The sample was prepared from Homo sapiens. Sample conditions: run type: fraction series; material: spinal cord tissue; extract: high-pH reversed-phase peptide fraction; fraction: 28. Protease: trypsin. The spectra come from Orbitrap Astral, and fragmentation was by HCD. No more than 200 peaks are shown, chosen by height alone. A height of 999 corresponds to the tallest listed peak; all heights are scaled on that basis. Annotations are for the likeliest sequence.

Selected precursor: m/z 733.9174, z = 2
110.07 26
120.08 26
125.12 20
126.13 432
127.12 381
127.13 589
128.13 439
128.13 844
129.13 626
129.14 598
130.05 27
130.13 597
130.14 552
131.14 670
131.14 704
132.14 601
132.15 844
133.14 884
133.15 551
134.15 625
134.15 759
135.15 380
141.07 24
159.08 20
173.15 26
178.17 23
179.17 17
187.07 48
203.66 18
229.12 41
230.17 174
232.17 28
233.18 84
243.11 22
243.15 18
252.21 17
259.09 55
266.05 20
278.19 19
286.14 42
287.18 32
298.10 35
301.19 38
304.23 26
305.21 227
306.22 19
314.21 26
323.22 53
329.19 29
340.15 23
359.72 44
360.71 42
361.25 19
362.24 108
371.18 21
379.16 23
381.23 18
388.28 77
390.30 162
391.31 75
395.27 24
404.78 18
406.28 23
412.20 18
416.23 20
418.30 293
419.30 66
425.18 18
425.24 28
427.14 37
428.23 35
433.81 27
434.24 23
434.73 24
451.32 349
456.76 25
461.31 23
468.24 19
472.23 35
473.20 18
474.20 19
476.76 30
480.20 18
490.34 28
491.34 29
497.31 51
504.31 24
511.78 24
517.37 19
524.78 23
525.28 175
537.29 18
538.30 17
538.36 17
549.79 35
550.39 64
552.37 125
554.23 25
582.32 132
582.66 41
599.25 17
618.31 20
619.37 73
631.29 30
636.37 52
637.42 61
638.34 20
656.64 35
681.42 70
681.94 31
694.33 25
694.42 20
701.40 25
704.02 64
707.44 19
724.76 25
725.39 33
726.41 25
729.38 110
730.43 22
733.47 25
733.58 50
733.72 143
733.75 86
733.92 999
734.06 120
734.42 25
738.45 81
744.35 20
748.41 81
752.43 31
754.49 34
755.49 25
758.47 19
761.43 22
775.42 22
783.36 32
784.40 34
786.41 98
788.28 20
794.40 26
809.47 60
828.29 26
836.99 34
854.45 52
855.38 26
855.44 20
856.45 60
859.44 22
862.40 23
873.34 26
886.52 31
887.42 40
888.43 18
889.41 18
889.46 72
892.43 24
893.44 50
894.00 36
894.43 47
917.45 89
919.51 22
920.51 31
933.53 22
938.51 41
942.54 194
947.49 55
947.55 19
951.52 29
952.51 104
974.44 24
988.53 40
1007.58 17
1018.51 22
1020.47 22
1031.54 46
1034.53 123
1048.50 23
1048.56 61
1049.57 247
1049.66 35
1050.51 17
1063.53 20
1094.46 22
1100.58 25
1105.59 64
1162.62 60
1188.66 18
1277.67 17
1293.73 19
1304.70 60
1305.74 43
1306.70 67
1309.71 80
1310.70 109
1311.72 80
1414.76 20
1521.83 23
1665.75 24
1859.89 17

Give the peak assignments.
y1+ +K(tmtpro): 451.32
y2+ +V: 550.39
y3+ +M: 681.42
y4+ +G: 738.45
y6+ +GF: 942.54
y7+ +Y: 1105.59
b1+ +(tmtpro)-G: 362.24
b3+ +YG: 582.32
b4+ +F: 729.38
b5+ +G: 786.41
b6+ +M: 917.45
a2+: 497.31
a6+: 889.46
parent++: 733.92
int. YGFG: 425.18
F immonium: 120.08
tag ion: 305.21
tag reporter: 126.13
tag reporter: 127.12
tag reporter: 127.13
tag reporter: 128.13
tag reporter: 128.13
tag reporter: 129.13
tag reporter: 129.14
tag reporter: 130.13
tag reporter: 130.14
tag reporter: 131.14
tag reporter: 131.14
tag reporter: 132.14
tag reporter: 132.15
tag reporter: 133.14
tag reporter: 133.15
tag reporter: 134.15
tag reporter: 134.15
tag reporter: 135.15
tag ion isotope: 306.22
parent++ isotope: 734.42

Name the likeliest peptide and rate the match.
(tmtpro)-GYGFGMVK(tmtpro)
Chance of being right: 99%
Close rivals: none in contention

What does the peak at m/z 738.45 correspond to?
The peak at m/z 738.45 comes from y4+, that is, the last 4 residues (GMVK), charge 1+.

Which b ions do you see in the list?
b1, b3, b4, b5 and b6.

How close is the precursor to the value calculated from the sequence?
-3.1 ppm, based on a calculated m/z of 733.9197.

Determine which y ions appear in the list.
y1, y2, y3, y4, y6 and y7.